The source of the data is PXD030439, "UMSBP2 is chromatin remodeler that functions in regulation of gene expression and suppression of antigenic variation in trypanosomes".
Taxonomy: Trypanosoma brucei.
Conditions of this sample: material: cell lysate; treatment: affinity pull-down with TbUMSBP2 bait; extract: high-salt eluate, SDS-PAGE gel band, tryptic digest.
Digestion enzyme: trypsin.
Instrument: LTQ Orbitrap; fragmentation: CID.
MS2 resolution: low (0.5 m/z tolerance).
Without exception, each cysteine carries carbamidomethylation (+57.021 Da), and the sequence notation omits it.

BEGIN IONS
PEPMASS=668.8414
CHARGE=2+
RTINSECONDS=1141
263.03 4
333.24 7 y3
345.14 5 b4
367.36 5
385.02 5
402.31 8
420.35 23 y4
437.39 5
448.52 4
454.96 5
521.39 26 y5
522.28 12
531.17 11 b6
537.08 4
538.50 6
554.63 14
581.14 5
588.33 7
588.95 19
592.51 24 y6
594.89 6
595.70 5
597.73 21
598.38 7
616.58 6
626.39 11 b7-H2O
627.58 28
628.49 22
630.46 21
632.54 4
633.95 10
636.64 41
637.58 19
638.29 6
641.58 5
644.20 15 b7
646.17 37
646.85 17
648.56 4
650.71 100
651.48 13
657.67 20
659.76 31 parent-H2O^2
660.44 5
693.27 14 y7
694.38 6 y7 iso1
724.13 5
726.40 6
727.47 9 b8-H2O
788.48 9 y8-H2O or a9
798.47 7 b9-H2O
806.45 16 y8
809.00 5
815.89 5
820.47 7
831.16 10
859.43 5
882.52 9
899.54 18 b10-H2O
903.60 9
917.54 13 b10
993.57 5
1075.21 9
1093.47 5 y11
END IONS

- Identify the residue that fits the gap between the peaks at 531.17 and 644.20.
  Delta = 113.03; match: leucine or isoleucine (L/I) (residue mass 113.08).

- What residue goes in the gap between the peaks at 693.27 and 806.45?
  With a residue mass of 113.08, leucine or isoleucine (L/I) matches the gap of 113.18.

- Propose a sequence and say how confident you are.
  AATTGELTATSASR
How sure: almost certain

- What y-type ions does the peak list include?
  y3, y4, y5, y6, y7, y8 and y11.